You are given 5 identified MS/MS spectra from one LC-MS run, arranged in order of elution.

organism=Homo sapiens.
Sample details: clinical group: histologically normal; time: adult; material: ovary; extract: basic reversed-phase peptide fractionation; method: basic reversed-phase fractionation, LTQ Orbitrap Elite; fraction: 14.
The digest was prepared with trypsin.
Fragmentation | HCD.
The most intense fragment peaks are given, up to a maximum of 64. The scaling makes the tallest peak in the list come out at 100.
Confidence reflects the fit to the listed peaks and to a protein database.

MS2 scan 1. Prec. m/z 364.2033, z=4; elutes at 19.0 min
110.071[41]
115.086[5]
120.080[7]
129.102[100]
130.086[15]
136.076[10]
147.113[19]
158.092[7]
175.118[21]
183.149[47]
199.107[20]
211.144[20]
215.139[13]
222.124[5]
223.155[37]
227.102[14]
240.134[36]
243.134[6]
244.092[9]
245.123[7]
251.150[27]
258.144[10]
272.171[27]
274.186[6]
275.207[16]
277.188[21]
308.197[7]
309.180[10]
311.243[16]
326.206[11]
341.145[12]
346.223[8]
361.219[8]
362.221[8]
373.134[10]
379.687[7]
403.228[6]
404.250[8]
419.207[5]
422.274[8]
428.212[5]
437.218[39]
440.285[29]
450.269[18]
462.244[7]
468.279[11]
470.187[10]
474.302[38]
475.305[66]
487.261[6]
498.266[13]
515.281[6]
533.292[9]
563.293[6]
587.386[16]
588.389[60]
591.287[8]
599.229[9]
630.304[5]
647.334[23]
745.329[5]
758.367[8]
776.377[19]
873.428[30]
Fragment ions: y1-18 at 129.102, y1-17 at 130.086, y1 at 147.113, a2 at 215.139, b2 at 243.134, y4-18^2+ at 258.144, y2 at 275.207, int. PLP at 308.197, int. PEN at 341.145, int. ENE at 373.134, y6-18^2+ at 379.687, y3 at 404.250, y7-18^2+ at 428.212, y7^2+ at 437.218, a4 at 440.285, b4-18 at 450.269, b4 at 468.279, int. PENE at 470.187, y4-18 at 515.281, y4 at 533.292, int. PENEE at 599.229, y5-17 at 630.304, y5 at 647.334, y6-18 at 758.367, y6 at 776.377, y7 at 873.428
Potential peptides:
  LEKPLPENEEKK (0.99)

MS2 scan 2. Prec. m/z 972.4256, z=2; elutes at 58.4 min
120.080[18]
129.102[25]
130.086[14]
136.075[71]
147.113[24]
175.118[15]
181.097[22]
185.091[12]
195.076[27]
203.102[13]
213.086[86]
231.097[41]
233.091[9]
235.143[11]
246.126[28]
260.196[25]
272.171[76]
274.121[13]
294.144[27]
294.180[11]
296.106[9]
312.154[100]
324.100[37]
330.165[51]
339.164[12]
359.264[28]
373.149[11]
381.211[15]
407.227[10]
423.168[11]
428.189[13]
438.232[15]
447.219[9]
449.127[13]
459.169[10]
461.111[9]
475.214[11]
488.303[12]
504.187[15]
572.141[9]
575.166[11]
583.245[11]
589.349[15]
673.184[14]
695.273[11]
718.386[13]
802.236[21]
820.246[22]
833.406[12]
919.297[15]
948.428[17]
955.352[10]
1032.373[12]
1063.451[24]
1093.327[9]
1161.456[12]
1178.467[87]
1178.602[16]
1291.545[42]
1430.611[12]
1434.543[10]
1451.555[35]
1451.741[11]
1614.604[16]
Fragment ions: y1-18 at 129.102, y1-17 at 130.086, imm(Y) at 136.075, y1 at 147.113, a2 at 203.102, b2-18 at 213.086, b2 at 231.097, y2 at 260.196, b3-18 at 312.154, b3 at 330.165, y3 at 359.264, int. VYC(+57.02) at 423.168, int. LN(+0.98)DD at 459.169, int. N(+0.98)DDD at 461.111, b4-18 at 475.214, y4 at 488.303, y5 at 589.349, y6 at 718.386
Potential peptides:
  ETVYC(+57.02)LN(+0.98)DDDETEVLK (0.98)

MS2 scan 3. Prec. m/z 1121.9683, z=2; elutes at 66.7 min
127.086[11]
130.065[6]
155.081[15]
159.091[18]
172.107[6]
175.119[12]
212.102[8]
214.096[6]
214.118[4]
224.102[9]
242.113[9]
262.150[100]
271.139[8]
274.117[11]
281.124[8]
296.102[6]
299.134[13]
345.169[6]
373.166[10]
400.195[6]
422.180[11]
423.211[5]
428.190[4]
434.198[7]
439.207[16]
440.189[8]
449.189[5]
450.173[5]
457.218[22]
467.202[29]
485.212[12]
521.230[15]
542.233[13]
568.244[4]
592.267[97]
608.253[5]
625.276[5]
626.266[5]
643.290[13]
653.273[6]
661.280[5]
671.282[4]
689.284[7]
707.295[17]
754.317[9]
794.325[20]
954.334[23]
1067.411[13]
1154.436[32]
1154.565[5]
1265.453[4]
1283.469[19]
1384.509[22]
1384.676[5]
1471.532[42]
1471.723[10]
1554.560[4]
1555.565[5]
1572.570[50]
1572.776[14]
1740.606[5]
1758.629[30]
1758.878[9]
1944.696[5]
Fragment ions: a2 at 127.086, b2 at 155.081, imm(W) at 159.091, y1 at 175.119, b3 at 212.102, int. PGS-18 at 224.102, int. PGS at 242.113, y2 at 262.150, a4 at 271.139, int. SW at 274.117, b4-18 at 281.124, b4 at 299.134, int. WW-28 at 345.169, int. WW at 373.166, int. PGSW at 428.190, y4 at 434.198, a5 at 457.218, b5-18 at 467.202, b5 at 485.212, y5 at 521.230, y6 at 592.267, y7-18 at 689.284, y7 at 707.295, y8 at 794.325
Potential peptides:
  GPGSWWTSTESLC(+57.02)SN(+0.98)ASGDSR (0.99)

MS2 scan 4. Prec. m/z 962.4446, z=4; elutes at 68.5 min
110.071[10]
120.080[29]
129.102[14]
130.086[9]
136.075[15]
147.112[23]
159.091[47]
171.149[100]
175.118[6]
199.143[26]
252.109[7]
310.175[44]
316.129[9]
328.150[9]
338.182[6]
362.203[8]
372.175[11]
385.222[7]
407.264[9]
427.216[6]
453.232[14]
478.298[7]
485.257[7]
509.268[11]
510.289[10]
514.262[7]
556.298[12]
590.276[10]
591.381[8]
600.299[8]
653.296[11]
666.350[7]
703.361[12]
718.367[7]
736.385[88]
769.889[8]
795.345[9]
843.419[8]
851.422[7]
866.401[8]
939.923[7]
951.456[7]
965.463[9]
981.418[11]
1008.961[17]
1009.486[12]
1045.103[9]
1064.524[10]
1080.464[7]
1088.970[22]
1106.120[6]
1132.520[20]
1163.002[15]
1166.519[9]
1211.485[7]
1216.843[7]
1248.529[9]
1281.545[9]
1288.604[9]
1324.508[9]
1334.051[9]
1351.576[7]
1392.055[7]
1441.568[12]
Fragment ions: imm(H) at 110.071, imm(F) at 120.080, y1-18 at 129.102, y1-17 at 130.086, imm(Y) at 136.075, y1 at 147.112, imm(W) at 159.091, a2 at 171.149, b2 at 199.143, int. HN at 252.109, y2 at 310.175, int. WE at 316.129, int. PET at 328.150, int. SLH at 338.182, b3 at 385.222, int. PETV at 427.216, y4 at 510.289, b4 at 514.262, int. PETVY at 590.276, y6-18 at 718.367, y6 at 736.385, y13^2+ at 769.889, y14^2+ at 843.419, y7 at 851.422, y16^2+ at 951.456
Potential peptides:
  VVWESLHNVDGDGNFC(+57.02)DSEFHLRPPSDPETVYK with an M+1 precursor (0.90)

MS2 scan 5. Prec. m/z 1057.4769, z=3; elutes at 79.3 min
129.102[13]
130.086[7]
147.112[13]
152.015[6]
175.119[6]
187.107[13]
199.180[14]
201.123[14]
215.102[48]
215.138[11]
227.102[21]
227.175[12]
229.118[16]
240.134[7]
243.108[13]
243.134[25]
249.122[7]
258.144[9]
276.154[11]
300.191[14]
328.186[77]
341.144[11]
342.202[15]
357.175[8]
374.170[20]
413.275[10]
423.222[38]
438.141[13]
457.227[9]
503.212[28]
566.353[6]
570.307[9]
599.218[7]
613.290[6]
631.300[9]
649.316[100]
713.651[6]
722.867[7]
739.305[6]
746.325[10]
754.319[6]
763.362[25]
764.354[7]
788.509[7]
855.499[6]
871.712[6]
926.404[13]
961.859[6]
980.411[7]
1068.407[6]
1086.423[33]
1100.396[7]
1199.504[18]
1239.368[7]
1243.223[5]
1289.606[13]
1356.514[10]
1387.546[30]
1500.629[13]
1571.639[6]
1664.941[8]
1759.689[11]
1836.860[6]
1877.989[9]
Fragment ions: y1-18 at 129.102, y1-17 at 130.086, y1 at 147.112, a2 at 187.107, int. IL-28 at 199.180, int. DI-28 at 201.123, b2 at 215.102, int. LE-28 at 215.138, int. PE at 227.102, int. IL at 227.175, int. DI at 229.118, int. NQ at 243.108, int. LE at 243.134, y2-18 at 258.144, y2 at 276.154, a3 at 300.191, b3 at 328.186, int. NPE at 341.144, int. DIL at 342.202, int. LEN at 357.175, int. PEF at 374.170, y3 at 423.222, int. C(+57.02)YN at 438.141, int. PEFE at 503.212, b5 at 570.307, y5-18 at 631.300, y5 at 649.316, y6 at 763.362
Potential peptides:
  VDILENQTMDNHMQLGMIC(+57.02)YNPEFEK with an M+1 precursor (0.90)